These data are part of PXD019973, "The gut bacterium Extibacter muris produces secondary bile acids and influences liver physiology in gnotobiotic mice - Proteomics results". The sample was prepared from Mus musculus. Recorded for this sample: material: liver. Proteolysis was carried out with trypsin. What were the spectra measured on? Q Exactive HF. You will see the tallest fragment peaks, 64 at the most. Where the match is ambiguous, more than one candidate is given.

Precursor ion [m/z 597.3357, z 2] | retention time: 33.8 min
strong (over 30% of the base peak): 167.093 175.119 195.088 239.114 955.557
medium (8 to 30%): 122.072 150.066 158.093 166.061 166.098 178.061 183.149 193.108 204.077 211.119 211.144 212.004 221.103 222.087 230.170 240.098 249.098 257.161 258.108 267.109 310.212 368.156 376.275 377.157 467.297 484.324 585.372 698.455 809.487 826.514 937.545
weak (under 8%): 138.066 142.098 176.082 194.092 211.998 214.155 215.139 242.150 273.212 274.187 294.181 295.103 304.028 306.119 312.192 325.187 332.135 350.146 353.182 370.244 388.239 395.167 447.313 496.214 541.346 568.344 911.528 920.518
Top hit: THEQLTPLVR (prob. 99%)
PTMs: none | Calculated monoisotopic mass: 1192.6564 Da | Matched intensity: 60% | Cleavages seen: 7 of 9 | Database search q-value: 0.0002 | Protein: Apolipoprotein A-II (Apoa2, P09813) | Residues: 68-77 | Protein's organism: Mus musculus | Measured neutral mass: 1192.657 Da | Residues whose order the peaks leave open: T1-H2, P7-L8
Fragment ions: 158.093 is y1-NH3; 175.119 is y1; 183.149 is int PL-CO; 211.119 is a2; 211.144 is int PL; 214.155 is int QL-CO; 215.139 is int LT; 221.103 is b2-H2O; 239.114 is b2; 240.098 is int EQ-H2O; 242.150 is int QL; 249.098 is int HE-H2O; 257.161 is y2-NH3; 258.108 is int EQ; 267.109 is int HE; 274.187 is y2; 294.181 is int LTP-H2O; 310.212 is int PLV; 312.192 is int LTP; 350.146 is b3-H2O; 368.156 is b3; 370.244 is y3-NH3; 377.157 is int HEQ-H2O; 395.167 is int HEQ; 467.297 is y4-NH3; 484.324 is y4; 496.214 is b4; 568.344 is y5-NH3; 585.372 is y5; 698.455 is y6; 809.487 is y7-NH3; 826.514 is y7; 937.545 is y8-H2O; 955.557 is y8